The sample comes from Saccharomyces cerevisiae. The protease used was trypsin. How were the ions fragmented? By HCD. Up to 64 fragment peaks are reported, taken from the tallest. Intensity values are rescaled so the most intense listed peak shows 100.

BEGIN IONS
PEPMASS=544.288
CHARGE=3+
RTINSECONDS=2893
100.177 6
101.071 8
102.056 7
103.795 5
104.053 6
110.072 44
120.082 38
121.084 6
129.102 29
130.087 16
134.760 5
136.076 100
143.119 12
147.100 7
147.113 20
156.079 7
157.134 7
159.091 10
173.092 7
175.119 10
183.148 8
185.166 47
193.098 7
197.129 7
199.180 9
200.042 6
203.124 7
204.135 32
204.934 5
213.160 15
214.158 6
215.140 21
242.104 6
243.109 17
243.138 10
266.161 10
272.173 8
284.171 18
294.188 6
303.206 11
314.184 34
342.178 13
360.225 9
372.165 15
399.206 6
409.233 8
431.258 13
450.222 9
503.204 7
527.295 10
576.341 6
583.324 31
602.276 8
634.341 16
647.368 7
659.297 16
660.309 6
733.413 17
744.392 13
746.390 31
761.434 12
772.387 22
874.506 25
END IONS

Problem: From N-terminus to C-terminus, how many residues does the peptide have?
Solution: 14 amino acid residues.

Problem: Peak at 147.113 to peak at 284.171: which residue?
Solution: It works out to 137.058, which fits histidine (H) (residue mass 137.059).

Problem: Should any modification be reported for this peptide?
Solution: No.

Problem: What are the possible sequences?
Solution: YAHMVGLLYGIEHK, 99%

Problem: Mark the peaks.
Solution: 102.056 [Imm-E], 104.053 [Imm-M], 110.072 [Imm-H], 129.102 [y1-H2O], 130.087 [y1-NH3], 136.076 [Imm-Y], 147.113 [y1], 266.161 [y2-H2O], 284.171 [y2], 372.165 [b3], 503.204 [b4], 583.324 [y5], 602.276 [b5], 659.297 [b6], 744.392 [a7], 746.390 [y6], 772.387 [b7]

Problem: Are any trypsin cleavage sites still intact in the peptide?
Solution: Missed sites: 0.

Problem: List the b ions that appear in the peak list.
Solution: b3, b4, b5, b6 and b7.

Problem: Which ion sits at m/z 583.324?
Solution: m/z 583.324, ion y5, the last 5 residues (GIEHK), charge 1+.